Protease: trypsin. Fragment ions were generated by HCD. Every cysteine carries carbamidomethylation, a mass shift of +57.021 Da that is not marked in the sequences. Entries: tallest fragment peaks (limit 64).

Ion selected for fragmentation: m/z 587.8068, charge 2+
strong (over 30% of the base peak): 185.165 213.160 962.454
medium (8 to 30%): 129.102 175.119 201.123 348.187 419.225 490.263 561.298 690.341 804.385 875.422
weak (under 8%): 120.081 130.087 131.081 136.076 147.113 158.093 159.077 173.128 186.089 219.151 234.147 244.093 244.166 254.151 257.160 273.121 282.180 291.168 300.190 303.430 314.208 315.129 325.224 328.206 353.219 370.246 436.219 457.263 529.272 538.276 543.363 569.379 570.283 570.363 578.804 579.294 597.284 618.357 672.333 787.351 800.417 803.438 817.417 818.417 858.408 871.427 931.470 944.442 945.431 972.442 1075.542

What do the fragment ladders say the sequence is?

Precursor record: m/z 587.8068 | charge 2+ | neutral mass 1173.599 Da.

y series read C-terminus first; origin at water plus a proton (19.018):
y1 147.113: +128.095 = K
y2 234.147: +87.034 = S
y3 291.168: +57.021 = G
y4 348.187: +57.019 = G
y5 419.225: +71.038 = A
y6 490.263: +71.038 = A
y7 561.298: +71.035 = A
y8 690.341: +129.043 = E
y9 804.385: +114.044 = N
y10 875.422: +71.037 = A
y11 962.454: +87.032 = S
y12 1075.542: +113.088 = L/I
Interval from the last y ion to the full peptide (MH+): 99.06 = V

The b-ion series, read from the N-terminus, with a start of 1.007 (one proton):
b2 213.160: +212.153 = a gap that fits L/I + V (order open)
b3 300.190: +87.030 = S

So the match is VLSANEAAAGGSK, and its mass works out to 1173.599 Da. Telling L from I takes more than these masses.

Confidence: very strong, 99%
What each peak is: 147.11 is y1, 234.15 is y2, 291.17 is y3, 348.19 is y4, 419.23 is y5, 490.26 is y6, 561.30 is y7, 690.34 is y8, 804.39 is y9, 875.42 is y10, 962.45 is y11, 1075.54 is y12, 538.28 is y12^2, 213.16 is b2, 300.19 is b3, 129.10 is y1-18, 130.09 is y1-17, 672.33 is y8-18, 787.35 is y9-17, 944.44 is y11-18, 945.43 is y11-17, 529.27 is y12-18^2, 282.18 is b3-18, 353.22 is b4-18, 597.28 is b6-17, 185.17 is a2, 578.80 is precursor-18^2, 579.29 is precursor-17^2, 131.08 is SA-28 internal, 158.09 is AN-28 internal, 159.08 is SA internal, 173.13 is LS-28 internal, 186.09 is AN internal, 201.12 is LS internal, 244.09 is NE internal, 273.12 is SAN internal, 315.13 is ANE internal